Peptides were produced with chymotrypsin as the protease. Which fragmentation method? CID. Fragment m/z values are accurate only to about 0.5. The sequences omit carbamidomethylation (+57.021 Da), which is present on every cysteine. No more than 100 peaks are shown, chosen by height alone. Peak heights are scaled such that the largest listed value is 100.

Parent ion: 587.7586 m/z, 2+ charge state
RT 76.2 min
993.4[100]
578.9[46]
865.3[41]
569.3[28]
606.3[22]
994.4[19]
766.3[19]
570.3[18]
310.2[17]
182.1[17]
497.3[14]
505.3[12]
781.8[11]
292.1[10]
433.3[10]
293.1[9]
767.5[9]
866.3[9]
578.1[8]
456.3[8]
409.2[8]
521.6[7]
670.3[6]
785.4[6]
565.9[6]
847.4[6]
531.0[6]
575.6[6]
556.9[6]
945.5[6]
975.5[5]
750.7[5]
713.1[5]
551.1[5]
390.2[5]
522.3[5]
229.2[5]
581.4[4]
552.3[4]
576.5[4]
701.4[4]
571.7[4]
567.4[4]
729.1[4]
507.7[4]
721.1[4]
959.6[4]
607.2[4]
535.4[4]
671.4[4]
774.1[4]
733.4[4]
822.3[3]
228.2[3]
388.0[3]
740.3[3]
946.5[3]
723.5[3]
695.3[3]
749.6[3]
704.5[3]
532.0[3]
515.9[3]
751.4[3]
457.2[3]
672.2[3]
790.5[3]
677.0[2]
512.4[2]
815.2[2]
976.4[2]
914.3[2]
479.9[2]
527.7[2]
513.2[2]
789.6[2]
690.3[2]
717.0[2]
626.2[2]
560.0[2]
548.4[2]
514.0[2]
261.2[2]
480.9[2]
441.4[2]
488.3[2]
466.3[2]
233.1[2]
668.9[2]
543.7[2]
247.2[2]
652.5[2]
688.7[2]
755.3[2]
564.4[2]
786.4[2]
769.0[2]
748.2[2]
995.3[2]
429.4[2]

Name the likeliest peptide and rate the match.
#1 FLEDTCVQY	firm

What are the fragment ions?
182.1: y1 | 233.1: a2 | 261.2: b2 | 292.1: y2-H2O | 310.2: y2 | 390.2: b3 | 409.2: y3 | 505.3: b4 | 569.3: y4 | 578.9: precursor-H2O++ | 606.3: b5 | 607.2: b5 isotope | 670.3: y5 | 766.3: b6 | 767.5: b6 isotope | 785.4: y6 | 786.4: y6 isotope | 847.4: b7-H2O | 865.3: b7 | 866.3: b7 isotope | 914.3: y7 | 975.5: b8-H2O | 993.4: b8 | 994.4: b8 isotope

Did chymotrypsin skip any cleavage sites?
Cleavage did not occur after F1 and L2; the total is 2.